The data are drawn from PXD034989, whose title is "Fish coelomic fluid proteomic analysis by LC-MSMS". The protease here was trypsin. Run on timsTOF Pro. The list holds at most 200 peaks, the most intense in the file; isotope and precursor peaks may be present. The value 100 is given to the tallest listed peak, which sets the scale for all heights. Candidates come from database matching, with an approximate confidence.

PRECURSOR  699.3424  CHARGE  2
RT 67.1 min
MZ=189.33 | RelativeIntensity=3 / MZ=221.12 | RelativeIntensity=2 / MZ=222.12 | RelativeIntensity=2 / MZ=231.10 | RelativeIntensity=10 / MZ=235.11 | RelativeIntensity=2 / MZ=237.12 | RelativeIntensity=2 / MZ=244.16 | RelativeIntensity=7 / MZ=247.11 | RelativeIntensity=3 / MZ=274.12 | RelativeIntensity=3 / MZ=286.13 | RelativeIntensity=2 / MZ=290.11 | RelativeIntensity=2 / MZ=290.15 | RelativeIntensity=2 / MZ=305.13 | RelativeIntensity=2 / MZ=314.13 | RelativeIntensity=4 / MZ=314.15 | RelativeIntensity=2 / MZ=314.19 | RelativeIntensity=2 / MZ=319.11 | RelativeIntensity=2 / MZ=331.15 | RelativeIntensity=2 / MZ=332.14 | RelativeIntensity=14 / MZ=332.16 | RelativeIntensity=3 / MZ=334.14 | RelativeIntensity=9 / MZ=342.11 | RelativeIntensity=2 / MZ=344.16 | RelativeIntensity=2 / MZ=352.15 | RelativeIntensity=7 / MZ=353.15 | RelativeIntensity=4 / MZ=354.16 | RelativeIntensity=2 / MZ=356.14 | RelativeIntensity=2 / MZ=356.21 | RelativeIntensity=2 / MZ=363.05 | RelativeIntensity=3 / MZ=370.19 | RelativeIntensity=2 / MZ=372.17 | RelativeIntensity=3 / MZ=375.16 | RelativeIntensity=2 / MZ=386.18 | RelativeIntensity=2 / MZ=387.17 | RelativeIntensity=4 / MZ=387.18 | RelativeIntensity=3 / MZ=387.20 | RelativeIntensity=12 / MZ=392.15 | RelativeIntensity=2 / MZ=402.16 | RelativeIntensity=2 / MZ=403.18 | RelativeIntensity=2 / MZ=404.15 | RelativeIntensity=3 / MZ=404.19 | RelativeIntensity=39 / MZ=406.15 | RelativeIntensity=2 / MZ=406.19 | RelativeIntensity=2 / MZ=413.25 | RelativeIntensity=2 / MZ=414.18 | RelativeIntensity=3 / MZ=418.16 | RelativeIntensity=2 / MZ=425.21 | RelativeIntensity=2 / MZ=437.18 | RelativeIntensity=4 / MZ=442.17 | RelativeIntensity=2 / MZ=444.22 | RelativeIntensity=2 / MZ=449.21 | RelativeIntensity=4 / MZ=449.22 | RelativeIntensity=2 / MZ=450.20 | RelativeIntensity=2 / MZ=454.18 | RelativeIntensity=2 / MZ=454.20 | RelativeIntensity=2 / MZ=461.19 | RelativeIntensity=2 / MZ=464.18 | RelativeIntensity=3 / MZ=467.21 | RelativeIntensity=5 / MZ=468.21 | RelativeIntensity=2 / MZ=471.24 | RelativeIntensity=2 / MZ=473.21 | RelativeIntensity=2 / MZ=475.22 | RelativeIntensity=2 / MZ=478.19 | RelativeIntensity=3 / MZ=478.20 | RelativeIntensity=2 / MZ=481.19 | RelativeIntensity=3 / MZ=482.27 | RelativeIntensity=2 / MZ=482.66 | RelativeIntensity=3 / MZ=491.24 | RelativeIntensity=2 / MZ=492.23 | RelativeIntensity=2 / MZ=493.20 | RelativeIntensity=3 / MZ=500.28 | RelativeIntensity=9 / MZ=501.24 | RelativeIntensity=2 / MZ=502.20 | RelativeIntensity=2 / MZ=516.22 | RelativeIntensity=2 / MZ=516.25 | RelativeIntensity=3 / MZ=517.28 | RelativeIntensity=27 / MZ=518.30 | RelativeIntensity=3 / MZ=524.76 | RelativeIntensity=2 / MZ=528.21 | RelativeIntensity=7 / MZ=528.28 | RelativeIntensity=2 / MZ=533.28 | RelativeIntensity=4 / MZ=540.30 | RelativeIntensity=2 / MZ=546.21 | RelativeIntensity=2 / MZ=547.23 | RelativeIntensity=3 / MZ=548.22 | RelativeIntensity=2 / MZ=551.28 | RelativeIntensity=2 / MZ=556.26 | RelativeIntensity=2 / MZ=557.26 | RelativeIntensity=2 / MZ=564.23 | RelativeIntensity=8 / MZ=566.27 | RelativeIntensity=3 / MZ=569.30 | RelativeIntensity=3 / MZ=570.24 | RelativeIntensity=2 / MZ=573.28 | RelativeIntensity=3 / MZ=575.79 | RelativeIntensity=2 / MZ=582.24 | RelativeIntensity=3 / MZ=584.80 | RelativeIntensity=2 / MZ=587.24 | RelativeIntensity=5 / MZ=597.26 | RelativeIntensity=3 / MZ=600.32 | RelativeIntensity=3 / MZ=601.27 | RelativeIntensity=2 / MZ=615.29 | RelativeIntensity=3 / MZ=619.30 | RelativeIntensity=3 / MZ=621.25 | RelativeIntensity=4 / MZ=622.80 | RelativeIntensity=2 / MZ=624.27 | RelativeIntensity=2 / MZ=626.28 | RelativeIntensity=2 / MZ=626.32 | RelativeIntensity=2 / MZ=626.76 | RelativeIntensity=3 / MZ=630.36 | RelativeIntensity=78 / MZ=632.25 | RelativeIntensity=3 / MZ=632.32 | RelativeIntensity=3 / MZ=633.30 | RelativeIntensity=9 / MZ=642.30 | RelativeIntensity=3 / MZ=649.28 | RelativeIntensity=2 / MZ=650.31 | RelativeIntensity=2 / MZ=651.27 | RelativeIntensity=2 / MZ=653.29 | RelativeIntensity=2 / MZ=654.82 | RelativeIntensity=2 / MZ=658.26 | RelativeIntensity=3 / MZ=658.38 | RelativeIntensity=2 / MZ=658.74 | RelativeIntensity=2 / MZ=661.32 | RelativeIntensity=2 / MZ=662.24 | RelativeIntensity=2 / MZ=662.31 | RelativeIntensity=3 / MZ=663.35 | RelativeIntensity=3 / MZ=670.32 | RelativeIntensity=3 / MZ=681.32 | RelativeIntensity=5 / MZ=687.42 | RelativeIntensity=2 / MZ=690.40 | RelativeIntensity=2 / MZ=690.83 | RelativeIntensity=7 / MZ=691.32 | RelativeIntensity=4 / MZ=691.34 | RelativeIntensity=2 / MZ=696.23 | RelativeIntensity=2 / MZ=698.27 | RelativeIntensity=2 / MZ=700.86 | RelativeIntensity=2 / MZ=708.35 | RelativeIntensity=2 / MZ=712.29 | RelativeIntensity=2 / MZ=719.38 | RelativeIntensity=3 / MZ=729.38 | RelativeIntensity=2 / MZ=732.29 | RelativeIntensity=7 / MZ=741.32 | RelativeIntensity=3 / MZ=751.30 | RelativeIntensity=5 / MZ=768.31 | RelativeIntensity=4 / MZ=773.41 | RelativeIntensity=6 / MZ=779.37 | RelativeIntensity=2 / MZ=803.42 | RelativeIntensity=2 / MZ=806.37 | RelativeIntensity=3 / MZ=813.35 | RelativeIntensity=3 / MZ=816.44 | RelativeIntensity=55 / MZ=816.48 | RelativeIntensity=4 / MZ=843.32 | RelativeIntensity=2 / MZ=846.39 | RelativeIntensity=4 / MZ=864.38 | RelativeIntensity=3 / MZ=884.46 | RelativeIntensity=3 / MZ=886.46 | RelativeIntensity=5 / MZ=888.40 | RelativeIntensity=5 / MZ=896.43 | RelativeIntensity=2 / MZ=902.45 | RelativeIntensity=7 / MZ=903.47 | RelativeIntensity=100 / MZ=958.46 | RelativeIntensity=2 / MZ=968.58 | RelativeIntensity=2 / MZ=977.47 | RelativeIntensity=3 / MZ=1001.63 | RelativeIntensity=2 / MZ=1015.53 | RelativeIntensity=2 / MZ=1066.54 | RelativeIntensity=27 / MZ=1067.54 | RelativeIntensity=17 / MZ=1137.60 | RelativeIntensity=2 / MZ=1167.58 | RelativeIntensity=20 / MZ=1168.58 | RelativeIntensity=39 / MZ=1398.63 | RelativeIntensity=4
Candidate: TETYSWLLC[Carbamidomethyl]PK
Conf.: confident
Other possibilities: none found
Modifications: carbamidomethylation on C9; Elemental formula: C64H96N14O19S; Monoisotopic mass: 1396.6697 Da; Error: +0.4 ppm; Cleavages seen: 8 of 10
Identified fragments:
b(2)+	231.10
y(2)+	244.16
int(SW)	274.12
b(3)-H2O+	314.13
b(3)+	332.14
int(TYS-H2O)	334.14
int(TYS)	352.15
y(3)-H2O+	386.18
y(3)-NH3+	387.17
int(SWL)	387.20
y(3)+	404.19
int(WLL)	413.25
int(YSW)	437.18
int(ETYS)	481.19
int(SWLL)	500.28
y(4)+	517.28
y(8)-H2O++	524.76
b(5)-H2O+	564.23
int(WLLC[Carbamidomethyl])	573.28
b(5)+	582.24
y(5)+	630.36
p-NH3++	690.83
p-NH3++ isotope	691.34
b(6)+	768.31
y(6)+	816.44
y(7)+	903.47
y(8)+	1066.54
y(8)+ isotope	1067.54
y(9)+	1167.58